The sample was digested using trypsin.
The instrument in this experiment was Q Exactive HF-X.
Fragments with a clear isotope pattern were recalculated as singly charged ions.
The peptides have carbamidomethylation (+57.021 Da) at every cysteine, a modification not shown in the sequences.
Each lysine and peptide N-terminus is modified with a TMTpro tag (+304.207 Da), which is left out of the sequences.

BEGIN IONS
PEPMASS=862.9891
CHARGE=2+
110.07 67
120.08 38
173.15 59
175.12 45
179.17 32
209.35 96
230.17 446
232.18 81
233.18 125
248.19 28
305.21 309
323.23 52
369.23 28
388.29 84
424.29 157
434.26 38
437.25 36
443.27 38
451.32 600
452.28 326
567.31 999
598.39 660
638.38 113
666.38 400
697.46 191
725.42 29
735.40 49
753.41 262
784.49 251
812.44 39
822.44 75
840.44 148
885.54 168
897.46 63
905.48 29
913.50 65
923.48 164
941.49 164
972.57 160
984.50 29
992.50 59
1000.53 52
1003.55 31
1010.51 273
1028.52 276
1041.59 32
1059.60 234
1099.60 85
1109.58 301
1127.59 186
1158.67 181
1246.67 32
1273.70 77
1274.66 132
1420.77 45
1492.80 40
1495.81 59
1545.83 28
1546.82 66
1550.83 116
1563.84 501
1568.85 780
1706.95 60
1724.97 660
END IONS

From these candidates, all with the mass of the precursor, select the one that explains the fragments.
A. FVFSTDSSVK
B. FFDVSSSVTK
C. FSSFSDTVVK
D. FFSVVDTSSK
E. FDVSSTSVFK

Candidate E, FDVSSTSVFK. Matched fragment ions of the b and y series: 4 for A, 4 for B, 4 for C, 4 for D and 19 for E.

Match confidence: very high, 99%
Fragment matches: 120.08 = imm(F), 305.21 = tag ion, 424.29 = a(1), 443.27 = y(5)^2, 451.32 = y(1), 452.28 = b(1), 567.31 = b(2), 598.39 = y(2), 638.38 = a(3), 666.38 = b(3), 697.46 = y(3), 725.42 = a(4), 735.40 = b(4)-H2O, 753.41 = b(4), 784.49 = y(4), 812.44 = a(5), 822.44 = b(5)-H2O, 840.44 = b(5), 885.54 = y(5), 913.50 = a(6), 923.48 = b(6)-H2O, 941.49 = b(6), 972.57 = y(6), 1000.53 = a(7), 1010.51 = b(7)-H2O, 1028.52 = b(7), 1041.59 = y(7)-H2O, 1059.60 = y(7), 1099.60 = a(8), 1109.58 = b(8)-H2O, 1127.59 = b(8), 1158.67 = y(8), 1246.67 = a(9), 1273.70 = y(9), 1274.66 = b(9), 1724.97 = precursor